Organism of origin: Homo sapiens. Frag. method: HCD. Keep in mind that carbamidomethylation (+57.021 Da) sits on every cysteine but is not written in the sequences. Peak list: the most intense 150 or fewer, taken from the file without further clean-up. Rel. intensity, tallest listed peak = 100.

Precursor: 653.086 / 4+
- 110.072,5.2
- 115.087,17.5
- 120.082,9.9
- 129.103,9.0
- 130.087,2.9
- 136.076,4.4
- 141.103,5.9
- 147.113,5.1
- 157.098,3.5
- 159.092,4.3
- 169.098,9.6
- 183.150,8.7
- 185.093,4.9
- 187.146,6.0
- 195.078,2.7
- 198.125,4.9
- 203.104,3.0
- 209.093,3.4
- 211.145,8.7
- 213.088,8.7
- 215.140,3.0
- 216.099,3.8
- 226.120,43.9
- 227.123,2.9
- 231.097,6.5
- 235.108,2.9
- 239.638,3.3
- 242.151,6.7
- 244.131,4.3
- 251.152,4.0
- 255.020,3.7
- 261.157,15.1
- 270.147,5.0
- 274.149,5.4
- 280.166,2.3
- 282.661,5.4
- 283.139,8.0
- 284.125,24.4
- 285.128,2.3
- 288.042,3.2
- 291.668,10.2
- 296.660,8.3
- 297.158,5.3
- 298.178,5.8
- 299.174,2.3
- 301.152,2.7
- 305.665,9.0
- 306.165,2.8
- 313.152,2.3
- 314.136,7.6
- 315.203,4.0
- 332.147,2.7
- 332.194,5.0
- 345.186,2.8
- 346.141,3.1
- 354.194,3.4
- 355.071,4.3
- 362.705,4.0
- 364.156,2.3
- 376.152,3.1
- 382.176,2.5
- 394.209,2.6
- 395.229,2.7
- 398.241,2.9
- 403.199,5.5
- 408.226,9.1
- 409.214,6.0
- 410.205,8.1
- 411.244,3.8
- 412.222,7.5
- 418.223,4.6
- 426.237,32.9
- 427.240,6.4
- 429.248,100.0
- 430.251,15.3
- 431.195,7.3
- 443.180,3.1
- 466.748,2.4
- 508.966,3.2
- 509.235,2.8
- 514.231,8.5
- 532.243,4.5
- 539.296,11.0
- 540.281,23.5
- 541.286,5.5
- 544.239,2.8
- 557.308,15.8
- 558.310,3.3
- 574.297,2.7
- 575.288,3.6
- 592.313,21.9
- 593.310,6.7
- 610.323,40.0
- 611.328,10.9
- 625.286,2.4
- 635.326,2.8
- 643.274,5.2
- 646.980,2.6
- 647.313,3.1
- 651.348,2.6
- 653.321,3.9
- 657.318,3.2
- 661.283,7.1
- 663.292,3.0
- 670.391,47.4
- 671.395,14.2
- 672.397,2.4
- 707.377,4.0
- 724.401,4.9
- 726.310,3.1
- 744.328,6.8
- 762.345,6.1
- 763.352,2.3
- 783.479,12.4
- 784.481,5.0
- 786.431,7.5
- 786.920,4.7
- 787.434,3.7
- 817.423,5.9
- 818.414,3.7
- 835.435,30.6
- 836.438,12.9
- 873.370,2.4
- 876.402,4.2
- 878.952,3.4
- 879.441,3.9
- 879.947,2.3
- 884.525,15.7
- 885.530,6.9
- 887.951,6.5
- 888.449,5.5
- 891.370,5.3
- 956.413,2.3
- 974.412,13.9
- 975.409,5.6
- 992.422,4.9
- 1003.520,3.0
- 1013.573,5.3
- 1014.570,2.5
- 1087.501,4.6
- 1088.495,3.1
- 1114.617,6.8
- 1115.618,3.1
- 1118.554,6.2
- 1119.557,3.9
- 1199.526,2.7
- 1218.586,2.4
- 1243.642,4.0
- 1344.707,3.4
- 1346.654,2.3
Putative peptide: PLSQPSPQPADFTETETILQPANK
Assignment confidence: 0.99
Theoretical neutral mass: 2608.3021 Da; Explained intensity: 72%; Protein match: Glycogenin-2 (GYG2, O15488); Position in protein: 394-417; Species: Homo sapiens; Observed mass: 2608.315 Da; Residues whose order the peaks leave open: P1-L2, P5-S6, P9-A10, T13-E14
Ion assignments:
| m/z | ion |
|---|---|
| 120.082 | immonium F |
| 129.103 | y(1)-H2O |
| 130.087 | y(1)-NH3 |
| 141.103 | int PA-CO |
| 147.113 | y(1) |
| 157.098 | int PS-CO |
| 169.098 | int PA |
| 183.150 | a(2) |
| 185.093 | int PS |
| 187.146 | int TI-CO |
| 198.125 | int QP-CO |
| 203.104 | int TE-CO |
| 211.145 | b(2) |
| 213.088 | int TE-H2O |
| 215.140 | int TI |
| 216.099 | int SQ |
| 226.120 | int QP |
| 227.123 | int QP M+1 |
| 231.097 | int TE |
| 242.151 | int LQ |
| 244.131 | y(2)-NH3 |
| 261.157 | y(2) |
| 280.166 | b(3)-H2O |
| 283.139 | int PAN |
| 284.125 | int PAD |
| 285.128 | int PAD M+1 |
| 297.158 | int QPA |
| 298.178 | b(3) |
| 313.152 | int SQP |
| 314.136 | int TET-H2O |
| 332.147 | int TET |
| 332.194 | y(3) |
| 346.141 | int DFT-H2O |
| 364.156 | int DFT |
| 394.209 | int PQPA |
| 398.241 | a(4) |
| 408.226 | b(4)-H2O |
| 409.214 | b(4)-NH3 |
| 410.205 | int QPSP |
| 412.222 | y(4)-NH3 |
| 426.237 | b(4) |
| 427.240 | b(4) M+1 |
| 429.248 | y(4) |
| 430.251 | y(4) M+1 |
| 431.195 | int PADF |
| 509.235 | int PQPAD |
| 532.243 | int PADFT |
| 540.281 | y(5)-NH3 |
| 541.286 | y(5)-NH3 M+1 |
| 557.308 | y(5) |
| 558.310 | y(5) M+1 |
| 592.313 | b(6)-H2O |
| 593.310 | b(6)-H2O M+1 |
| 610.323 | b(6) |
| 611.328 | b(6) M+1 |
| 661.283 | int PADFTE |
| 670.391 | y(6) |
| 671.395 | y(6) M+1 |
| 672.397 | y(6) M+2 |
| 707.377 | b(7) |
| 783.479 | y(7) |
| 784.481 | y(7) M+1 |
| 817.423 | b(8)-H2O |
| 818.414 | b(8)-NH3 |
| 835.435 | b(8) |
| 836.438 | b(8) M+1 |
| 878.952 | y(16)-H2O++ |
| 879.441 | y(16)-NH3++ |
| 879.947 | y(16)-NH3++ M+1 |
| 884.525 | y(8) |
| 885.530 | y(8) M+1 |
| 887.951 | y(16)++ |
| 888.449 | y(16)++ M+1 |
| 1003.520 | b(10) |
| 1013.573 | y(9) |
| 1014.570 | y(9) M+1 |
| 1114.617 | y(10) |
| 1115.618 | y(10) M+1 |
| 1118.554 | b(11) |
| 1119.557 | b(11) M+1 |
| 1344.707 | y(12) |